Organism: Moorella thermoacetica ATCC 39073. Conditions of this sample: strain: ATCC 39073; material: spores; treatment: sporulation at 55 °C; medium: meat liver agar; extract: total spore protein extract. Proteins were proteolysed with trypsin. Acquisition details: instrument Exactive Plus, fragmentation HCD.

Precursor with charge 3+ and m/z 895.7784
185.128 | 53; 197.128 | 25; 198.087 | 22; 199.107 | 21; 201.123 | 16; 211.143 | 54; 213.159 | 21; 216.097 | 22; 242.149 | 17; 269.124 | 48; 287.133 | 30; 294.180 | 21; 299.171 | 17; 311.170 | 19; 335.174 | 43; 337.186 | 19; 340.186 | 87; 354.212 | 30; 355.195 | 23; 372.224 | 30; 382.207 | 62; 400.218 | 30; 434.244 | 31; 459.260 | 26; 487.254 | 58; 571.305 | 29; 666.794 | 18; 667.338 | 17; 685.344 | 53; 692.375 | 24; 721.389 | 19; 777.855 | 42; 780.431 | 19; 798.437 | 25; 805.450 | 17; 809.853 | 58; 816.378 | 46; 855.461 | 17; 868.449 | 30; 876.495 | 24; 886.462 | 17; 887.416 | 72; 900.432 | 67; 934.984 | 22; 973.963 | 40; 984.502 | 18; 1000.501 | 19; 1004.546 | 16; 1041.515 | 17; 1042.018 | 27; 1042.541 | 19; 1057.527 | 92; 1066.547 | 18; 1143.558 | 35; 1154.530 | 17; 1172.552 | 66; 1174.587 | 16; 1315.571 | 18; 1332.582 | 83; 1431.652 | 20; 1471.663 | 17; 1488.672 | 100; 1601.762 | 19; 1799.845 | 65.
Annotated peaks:
ion	m/z
b2	185.128
internal GGT-H2O	198.087
internal TP	199.107
internal PL	211.143
internal GGT	216.097
b3	242.149
internal AGGT	287.133
b4	299.171
y3	335.174
internal PLE	340.186
a5	372.224
b5-H2O	382.207
b5	400.218
y4	434.244
internal FPTI	459.260
internal PLEF	487.254
y5	571.305
y12++	666.794
y6	685.344
b8-H2O	721.389
y7	816.378
b9-H2O	868.449
b9	886.462
y8	887.416
y17++	900.432
y18++	973.963
y9	1000.501
y10	1057.527
b11-H2O	1066.547
y21++	1143.558
y11	1172.552
y12	1332.582
y13	1431.652
y14	1488.672
y15	1601.762
y17	1799.845
Interpretation: LAGGTPLEFPTIGVC[Carbamidomethyl]DGLAMNHVGMK (99%)
PTMs: carbamidomethylation on C15 | Precursor mass error: +0.3 ppm | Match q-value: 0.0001